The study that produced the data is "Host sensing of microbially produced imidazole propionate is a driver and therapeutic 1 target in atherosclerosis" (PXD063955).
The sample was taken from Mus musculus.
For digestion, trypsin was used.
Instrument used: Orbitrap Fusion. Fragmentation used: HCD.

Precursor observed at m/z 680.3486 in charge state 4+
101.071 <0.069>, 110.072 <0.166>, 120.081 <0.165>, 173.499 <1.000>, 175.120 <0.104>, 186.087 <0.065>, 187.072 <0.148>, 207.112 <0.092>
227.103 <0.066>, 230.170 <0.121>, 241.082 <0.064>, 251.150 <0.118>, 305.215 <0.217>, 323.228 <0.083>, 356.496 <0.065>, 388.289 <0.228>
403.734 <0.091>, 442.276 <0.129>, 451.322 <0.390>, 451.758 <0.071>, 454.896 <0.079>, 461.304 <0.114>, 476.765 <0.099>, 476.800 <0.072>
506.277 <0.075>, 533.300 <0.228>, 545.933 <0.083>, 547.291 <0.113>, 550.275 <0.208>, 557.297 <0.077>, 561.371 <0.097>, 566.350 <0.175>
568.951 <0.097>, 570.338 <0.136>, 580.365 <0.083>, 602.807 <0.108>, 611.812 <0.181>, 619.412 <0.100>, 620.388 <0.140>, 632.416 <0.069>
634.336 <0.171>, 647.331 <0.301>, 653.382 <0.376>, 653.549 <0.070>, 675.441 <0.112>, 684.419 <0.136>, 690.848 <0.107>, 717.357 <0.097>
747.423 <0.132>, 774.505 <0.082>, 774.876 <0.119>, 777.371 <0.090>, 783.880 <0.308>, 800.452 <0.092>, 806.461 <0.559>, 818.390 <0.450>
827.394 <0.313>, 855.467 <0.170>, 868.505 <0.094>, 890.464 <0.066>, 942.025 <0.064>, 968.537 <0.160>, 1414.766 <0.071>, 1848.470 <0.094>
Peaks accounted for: 110.07 Imm-H, 120.08 Imm-F, 186.09 internal AGG, 187.07 internal DA, 251.15 internal IH, 305.22 cleaved tag, 442.28 b1, 451.32 y1, 533.30 y7²⁺, 547.29 b8²⁺, 557.30 b2, 566.35 y2, 602.81 b9-H2O²⁺, 611.81 b9²⁺, 634.34 y9²⁺, 647.33 b10²⁺, 653.38 y3, 690.85 b11²⁺, 717.36 b12-H2O²⁺, 774.88 b13-H2O²⁺, 783.88 b13²⁺, 800.45 y4, 818.39 b14-H2O²⁺, 827.39 b14²⁺, 855.47 b6, 968.54 y6
Peptide candidates: {"(tmtpro)-HDAGGIHTEASADSPPAFSDK(tmtpro)": "99%"}
Mods: a TMTpro tag on the N-terminus and a TMTpro tag on K21
Molecular formula: C105[13C]14H182N28[15N]4O40
Calculated mass: 2717.3542 Da
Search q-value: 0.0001
Protein match: Tyrosine-protein phosphatase non-receptor type 12 (Ptpn12, P35831)
Taxon: Mus musculus
Residues the ladder does not order: A3-I6, H7-T8, P16-A17